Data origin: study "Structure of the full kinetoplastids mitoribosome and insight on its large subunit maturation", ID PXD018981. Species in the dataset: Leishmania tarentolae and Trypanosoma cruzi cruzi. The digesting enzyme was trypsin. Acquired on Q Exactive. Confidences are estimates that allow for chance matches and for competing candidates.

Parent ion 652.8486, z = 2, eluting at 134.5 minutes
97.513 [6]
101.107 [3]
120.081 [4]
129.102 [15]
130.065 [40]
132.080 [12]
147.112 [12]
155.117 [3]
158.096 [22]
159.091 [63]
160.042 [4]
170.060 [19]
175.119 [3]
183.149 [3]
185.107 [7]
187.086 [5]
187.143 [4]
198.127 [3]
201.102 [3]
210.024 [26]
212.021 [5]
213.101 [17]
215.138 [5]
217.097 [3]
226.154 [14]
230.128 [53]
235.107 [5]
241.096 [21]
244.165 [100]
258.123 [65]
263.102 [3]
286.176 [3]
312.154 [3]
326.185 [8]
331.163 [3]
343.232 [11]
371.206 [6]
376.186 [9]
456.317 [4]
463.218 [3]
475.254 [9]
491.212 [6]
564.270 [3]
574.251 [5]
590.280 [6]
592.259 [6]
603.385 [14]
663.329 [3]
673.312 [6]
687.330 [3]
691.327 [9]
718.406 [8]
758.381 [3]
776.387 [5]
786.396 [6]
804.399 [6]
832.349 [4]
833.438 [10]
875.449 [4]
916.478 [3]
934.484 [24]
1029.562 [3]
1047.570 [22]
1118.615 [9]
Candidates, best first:
1. WALTDN[Deamidated]FLVPK | high, 99%
PTMs: deamidation on N6 | Formula: C63H93N13O17 | Calculated mass: 1303.6812 Da | Share of listed intensity explained: 63% | Bonds covered: 10 of 10
Assigned peaks:
244.165	y2
258.123	b2
159.091	imm. W
230.128	a2
934.484	y8
1047.570	y9
129.102	y1-H2O
603.385	y5
226.154	y2-H2O
147.112	y1
343.232	y3
833.438	y7
376.186	internal-N[Deamidated]FL
1118.615	y10
475.254	internal-N[Deamidated]FLV
718.406	y6
371.206	b3
491.212	internal-DN[Deamidated]FL
215.138	internal-LT
235.107	internal-N[Deamidated]F-CO
456.317	y4
832.349	b7-NH3
187.143	internal-LT-CO
120.081	imm. F
263.102	internal-N[Deamidated]F
1029.562	y9-H2O
286.176	internal-ALT
101.107	imm. K
916.478	y8-H2O